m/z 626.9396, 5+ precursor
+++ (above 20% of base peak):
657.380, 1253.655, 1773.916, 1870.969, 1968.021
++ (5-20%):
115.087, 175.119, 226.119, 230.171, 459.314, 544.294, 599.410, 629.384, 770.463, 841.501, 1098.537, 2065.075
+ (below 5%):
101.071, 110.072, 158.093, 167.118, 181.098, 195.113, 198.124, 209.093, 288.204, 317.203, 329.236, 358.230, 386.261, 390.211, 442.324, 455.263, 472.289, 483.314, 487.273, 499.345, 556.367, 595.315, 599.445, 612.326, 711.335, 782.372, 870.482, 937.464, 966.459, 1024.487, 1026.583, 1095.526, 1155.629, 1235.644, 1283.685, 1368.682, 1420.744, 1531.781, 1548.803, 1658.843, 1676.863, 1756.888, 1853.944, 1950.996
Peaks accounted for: 175.119: y1 +R | 390.211: y4 +GSA | 870.482: y10 | 1026.583: y11 +R | 1155.629: y12 +E | 1283.685: y13 +Q | 1420.744: y14 +H | 1548.803: y15 +Q | 1676.863: y16 +Q | 1773.916: y17 +P | 1870.969: y18 +P | 1968.021: y19 +P | 2065.075: y20 +P | 358.230: b2 +[+229.1629]-GA | 487.273: b3 +E | 544.294: b4 +G | 657.380: b5 +I | 770.463: b6 +L | 841.501: b7 +A | 158.093: y1-NH3 | 1531.781: y15-NH3 | 1658.843: y16-H2O | 1756.888: y17-NH3 | 1853.944: y18-NH3 | 1950.996: y19-NH3 | 629.384: a5 | 167.118: internal-PP-CO | 195.113: internal-PP | 198.124: internal-PQ-CO | 226.119: internal-PQ | 101.071: Q immonium | 110.072: H immonium | 230.171: cleaved tag
Candidates, best first:
  [+229.1629]-GAEGILAPQPPPPQQHQERPGAAAIGSAR 0.99
Chemical formula: C133[13C]4H221N42[15N]O41 | Monoisotopic mass: 3129.6635 Da | Precursor error: -0.6 ppm | Explained intensity: 60% | Precursor neutral mass: 3129.662 Da | Residues the ladder does not order: G1-A2, P8-Q9, P20-I25, G26-A28

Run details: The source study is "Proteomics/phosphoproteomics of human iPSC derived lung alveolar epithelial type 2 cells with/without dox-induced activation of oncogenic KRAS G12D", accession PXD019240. Taxonomy: Homo sapiens. Sample conditions: strain: iPSC line with NKX2-1 GFP and SFTPC tdTomato reporters; material: iPSC-derived alveolar epithelial type 2 cells; genotype: doxycycline-inducible KRAS G12D in AAVS1; extract: whole proteome; tmt mix: doxycycline vs vehicle. The proteins had been digested by trypsin. These spectra were measured on Q Exactive HF-X. The software merged each recognised isotope cluster into one peak at charge 1.